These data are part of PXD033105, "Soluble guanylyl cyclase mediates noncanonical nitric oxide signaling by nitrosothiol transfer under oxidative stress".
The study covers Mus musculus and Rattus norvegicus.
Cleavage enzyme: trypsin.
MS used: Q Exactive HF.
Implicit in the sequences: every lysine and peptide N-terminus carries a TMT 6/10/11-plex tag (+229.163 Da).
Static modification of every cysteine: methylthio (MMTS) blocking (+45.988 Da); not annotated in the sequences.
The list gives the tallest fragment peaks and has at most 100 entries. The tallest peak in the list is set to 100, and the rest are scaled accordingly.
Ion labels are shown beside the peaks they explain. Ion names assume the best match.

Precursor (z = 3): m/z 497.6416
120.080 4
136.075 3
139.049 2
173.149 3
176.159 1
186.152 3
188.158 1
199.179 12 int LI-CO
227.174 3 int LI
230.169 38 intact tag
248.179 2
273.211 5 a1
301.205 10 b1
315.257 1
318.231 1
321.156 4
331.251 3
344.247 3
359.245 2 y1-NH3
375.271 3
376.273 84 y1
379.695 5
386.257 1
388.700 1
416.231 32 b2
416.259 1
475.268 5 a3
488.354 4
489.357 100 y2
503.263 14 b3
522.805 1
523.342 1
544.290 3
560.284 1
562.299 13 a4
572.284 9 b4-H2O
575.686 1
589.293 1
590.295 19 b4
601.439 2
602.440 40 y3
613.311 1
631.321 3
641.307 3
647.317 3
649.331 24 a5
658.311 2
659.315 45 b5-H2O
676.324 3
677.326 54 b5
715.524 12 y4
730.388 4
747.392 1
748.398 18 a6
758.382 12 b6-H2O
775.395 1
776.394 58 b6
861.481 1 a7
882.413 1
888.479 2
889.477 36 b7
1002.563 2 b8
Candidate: ADSSSVLIIK
P(correct): 99%
PTMs: only the fixed ones; Error: -6.1 ppm; Intensity explained: 89%; Order not fixed by the main ion series: none